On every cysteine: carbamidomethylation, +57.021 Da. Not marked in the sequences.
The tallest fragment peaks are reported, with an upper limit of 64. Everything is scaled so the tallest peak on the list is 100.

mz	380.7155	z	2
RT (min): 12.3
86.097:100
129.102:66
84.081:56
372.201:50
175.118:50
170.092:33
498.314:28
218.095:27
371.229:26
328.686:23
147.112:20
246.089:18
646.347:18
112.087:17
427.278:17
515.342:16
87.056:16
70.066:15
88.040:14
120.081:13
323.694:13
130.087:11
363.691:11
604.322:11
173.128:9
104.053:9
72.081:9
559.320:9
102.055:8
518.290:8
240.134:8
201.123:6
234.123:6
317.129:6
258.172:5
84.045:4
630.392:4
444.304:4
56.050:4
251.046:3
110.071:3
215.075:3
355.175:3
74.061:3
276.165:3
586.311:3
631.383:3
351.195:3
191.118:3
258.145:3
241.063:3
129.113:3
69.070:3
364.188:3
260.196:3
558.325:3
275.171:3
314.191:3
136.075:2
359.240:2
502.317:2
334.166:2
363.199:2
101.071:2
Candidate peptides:
- MGGRLAR 0.70
Observed mass: 759.416 Da
Ion assignments:
y1	175.12
y3	359.24
y4	515.34
y4++	258.17
b3	246.09
b5++	258.15
b6	586.31
y4-NH3	498.31
a3	218.10
precursor-NH3++	372.20
imm L/I	86.10
imm M	104.05
imm R-NH3	112.09
imm R	129.11

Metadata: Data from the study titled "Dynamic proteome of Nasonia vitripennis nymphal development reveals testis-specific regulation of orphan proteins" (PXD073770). Material from Nasonia vitripennis was analysed. Proteins were subjected to digestion with trypsin. The mass spectrometer was Q Exactive HF.